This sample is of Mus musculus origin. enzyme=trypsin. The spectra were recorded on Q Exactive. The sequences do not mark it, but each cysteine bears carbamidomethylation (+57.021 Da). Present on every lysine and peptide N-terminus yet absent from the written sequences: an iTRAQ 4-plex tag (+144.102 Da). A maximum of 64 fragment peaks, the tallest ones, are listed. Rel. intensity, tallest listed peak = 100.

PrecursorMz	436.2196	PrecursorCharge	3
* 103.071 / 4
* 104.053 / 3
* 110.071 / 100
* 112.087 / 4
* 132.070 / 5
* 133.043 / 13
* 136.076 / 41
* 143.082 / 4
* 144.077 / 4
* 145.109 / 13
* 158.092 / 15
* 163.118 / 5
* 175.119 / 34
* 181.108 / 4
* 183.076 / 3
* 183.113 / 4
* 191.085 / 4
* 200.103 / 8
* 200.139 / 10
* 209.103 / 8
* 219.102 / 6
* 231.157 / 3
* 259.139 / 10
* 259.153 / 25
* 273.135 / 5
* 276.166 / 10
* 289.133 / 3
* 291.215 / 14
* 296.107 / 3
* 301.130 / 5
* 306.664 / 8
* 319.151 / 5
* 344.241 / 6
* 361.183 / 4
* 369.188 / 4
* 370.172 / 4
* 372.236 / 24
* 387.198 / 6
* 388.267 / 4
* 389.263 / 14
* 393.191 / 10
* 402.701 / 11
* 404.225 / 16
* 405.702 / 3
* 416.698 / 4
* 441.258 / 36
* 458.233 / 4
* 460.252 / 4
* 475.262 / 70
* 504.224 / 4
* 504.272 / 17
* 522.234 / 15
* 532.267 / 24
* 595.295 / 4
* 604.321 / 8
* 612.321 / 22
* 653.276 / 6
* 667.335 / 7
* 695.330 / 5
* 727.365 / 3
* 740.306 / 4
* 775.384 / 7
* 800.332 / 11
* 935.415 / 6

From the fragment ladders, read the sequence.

Precursor m/z 436.2196 at 3+ works out to 1305.637 Da neutral mass.

The y ions, taken from the C-terminus, build up from water plus a proton (19.018):
y1 175.119: +156.101 = R
y2 276.166: +101.047 = T
y3 404.225: +128.059 = Q
y4 475.262: +71.037 = A
y5 612.321: +137.059 = H
y6 775.384: +163.063 = Y
y7 935.415: +160.031 = C(+57.02)
End of the y ladder to MH+: 371.23 = a gap consistent with A + R, or L/I + N, or Q + V, after taking off the terminal +144.10

b ladder, starting at 1.007 for a proton, read from the N-terminus:
b1 259.153: +258.146 = N with the terminal +144.10
b2 372.236: +113.083 = L/I
b3 532.267: +160.031 = C(+57.02)
b4 695.330: +163.063 = Y

So the match is NLCYHAQTR, and its mass works out to 1305.637 Da. The mass differences alone cannot distinguish L from I.

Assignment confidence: 0.99
Annotated peaks: imm H 110.071 | imm R-NH3 112.087 | imm C(cam) 133.043 | imm Y 136.076 | cleaved tag 145.109 | y1-NH3 158.092 | y1 175.119 | internal HA-CO 181.108 | internal AQ 200.103 | internal HA 209.103 | a1 231.157 | y2-NH3 259.139 | b1 259.153 | internal YH-CO 273.135 | y2 276.166 | internal YH 301.130 | y5²⁺ 306.664 | a2 344.241 | b2 372.236 | y3-NH3 387.198 | y3 404.225 | b5²⁺ 416.698 | y4-NH3 458.233 | y4 475.262 | a3 504.272 | b3 532.267 | y5-NH3 595.295 | y5 612.321 | a4 667.335 | b4 695.330 | y6 775.384 | y7 935.415